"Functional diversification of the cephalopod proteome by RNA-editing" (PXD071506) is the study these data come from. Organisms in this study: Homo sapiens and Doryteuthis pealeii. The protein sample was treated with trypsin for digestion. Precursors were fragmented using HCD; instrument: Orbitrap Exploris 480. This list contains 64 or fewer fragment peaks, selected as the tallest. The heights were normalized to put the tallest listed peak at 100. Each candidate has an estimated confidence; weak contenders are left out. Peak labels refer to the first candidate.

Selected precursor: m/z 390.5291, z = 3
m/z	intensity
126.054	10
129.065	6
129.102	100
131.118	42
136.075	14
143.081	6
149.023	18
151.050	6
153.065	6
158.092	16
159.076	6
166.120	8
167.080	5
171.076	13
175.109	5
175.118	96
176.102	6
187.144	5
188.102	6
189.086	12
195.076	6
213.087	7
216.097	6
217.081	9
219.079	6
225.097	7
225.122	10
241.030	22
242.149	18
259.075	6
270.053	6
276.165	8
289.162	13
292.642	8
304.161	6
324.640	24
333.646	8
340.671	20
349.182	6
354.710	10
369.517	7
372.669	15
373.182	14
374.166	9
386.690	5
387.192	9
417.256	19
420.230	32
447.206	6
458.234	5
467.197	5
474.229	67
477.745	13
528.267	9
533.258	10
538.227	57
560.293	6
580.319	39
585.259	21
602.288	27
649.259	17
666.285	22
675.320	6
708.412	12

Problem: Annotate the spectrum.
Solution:
  136.075 immonium Y
  158.092 y1-NH3
  175.118 y1
  188.102 a2
  216.097 b2
  289.162 y2
  354.710 y5^2
  417.256 y3
  420.230 y6^2
  477.745 y7^2
  528.267 y8^2
  580.319 y4
  708.412 y5

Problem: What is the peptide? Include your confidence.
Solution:
- NTDMKYKNR: high

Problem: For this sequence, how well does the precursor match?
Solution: The m/z calculates to 390.5292, so the error is -0.4 ppm.

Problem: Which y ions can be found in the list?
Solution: y1, y2, y3, y4, y5, y6, y7 and y8.

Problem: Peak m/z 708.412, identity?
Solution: That's y5 at m/z 708.412, in other words the last 5 residues (KYKNR), charge 1+.

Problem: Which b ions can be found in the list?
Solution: b2.